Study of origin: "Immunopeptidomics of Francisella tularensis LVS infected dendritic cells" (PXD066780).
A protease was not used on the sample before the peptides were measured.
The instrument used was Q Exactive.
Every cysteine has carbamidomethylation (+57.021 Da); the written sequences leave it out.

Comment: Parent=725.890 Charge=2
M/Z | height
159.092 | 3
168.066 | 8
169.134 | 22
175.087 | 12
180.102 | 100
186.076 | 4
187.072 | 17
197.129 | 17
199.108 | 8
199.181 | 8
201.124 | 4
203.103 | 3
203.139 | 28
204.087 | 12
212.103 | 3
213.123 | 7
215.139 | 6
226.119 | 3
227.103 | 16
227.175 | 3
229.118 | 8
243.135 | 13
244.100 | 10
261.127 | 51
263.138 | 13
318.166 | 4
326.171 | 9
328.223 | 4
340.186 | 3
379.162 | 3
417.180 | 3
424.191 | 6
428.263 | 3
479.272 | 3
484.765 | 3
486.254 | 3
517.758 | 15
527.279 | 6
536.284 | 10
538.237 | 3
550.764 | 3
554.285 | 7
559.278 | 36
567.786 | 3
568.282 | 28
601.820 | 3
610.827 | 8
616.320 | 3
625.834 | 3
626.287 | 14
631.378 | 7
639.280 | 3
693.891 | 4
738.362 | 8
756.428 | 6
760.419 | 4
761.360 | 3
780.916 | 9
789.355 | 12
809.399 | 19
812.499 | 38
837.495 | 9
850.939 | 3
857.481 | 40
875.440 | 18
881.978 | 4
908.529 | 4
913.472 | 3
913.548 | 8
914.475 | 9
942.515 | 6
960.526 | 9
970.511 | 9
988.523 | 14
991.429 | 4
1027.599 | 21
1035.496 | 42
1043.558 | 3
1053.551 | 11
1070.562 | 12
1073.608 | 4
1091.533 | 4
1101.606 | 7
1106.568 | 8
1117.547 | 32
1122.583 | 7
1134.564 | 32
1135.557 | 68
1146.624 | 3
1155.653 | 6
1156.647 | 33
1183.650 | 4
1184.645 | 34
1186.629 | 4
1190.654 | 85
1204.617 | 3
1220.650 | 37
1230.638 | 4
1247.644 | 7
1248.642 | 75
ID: LM(+15.99)YNTPRAATIIA (99%)
Mods: oxidation on M2
Calculated monoisotopic mass: 1449.7650 Da
Share of listed intensity explained: 45%
Bonds covered: 7 of 12
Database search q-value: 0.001
Organism: Mus musculus
Neutral mass: 1449.765 Da
Stretches of unproven order: L1-M2, P6-A9, I12-A13
Peak assignments: 203.139 -> y2 | 812.499 -> y8 | 913.548 -> y9 | 1027.599 -> y10 | 1190.654 -> y11 | 261.127 -> b2 | 424.191 -> b3 | 538.237 -> b4 | 639.280 -> b5 | 517.758 -> b9^2+ | 1135.557 -> b10 | 568.282 -> b10^2+ | 1248.642 -> b11 | 197.129 -> b2-64 | 970.511 -> b9-64 | 1117.547 -> b10-18 | 559.278 -> b10-18^2+ | 1184.645 -> b11-64 | 1230.638 -> b11-18 | 1220.650 -> a11 | 693.891 -> precursor-64^2+ | 328.223 -> TII internal | 379.162 -> YNT internal